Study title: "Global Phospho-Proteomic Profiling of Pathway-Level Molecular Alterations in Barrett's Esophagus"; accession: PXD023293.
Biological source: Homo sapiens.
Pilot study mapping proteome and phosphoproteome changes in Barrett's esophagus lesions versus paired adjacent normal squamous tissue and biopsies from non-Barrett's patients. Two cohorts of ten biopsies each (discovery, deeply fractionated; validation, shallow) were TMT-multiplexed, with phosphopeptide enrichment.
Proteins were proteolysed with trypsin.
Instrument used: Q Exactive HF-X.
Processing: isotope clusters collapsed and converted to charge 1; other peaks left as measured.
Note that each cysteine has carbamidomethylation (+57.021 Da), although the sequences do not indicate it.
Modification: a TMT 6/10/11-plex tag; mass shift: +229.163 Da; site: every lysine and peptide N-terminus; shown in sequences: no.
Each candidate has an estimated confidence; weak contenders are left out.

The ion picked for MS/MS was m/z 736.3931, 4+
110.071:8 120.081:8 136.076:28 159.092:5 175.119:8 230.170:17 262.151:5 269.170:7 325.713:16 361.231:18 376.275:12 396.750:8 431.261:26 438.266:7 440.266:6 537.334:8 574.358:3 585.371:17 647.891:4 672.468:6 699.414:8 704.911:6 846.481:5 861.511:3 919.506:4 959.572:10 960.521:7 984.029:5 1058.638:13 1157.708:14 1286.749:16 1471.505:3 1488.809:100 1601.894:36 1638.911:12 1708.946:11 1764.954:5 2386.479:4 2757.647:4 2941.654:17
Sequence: KGWEVVESDLYAM(ox)NFNPIISR - high
Theoretical neutral mass: 2941.5414 Da
Explained intensity: 60%
Protein match: NAD(P)H dehydrogenase [quinone] 1 (NQO1, P15559)
Taxon: Homo sapiens
Neutral mass: 2941.543 Da
Fragment matches:
175.12 y1
262.15 y2
585.37 y5
699.41 y6
846.48 y7
960.52 y8
959.57 b4
1058.64 b5
1157.71 b6
1286.75 b7
1488.81 b9
1601.89 b10
1764.95 b11
120.08 F immonium
136.08 Y immonium
159.09 W immonium
230.17 tag ion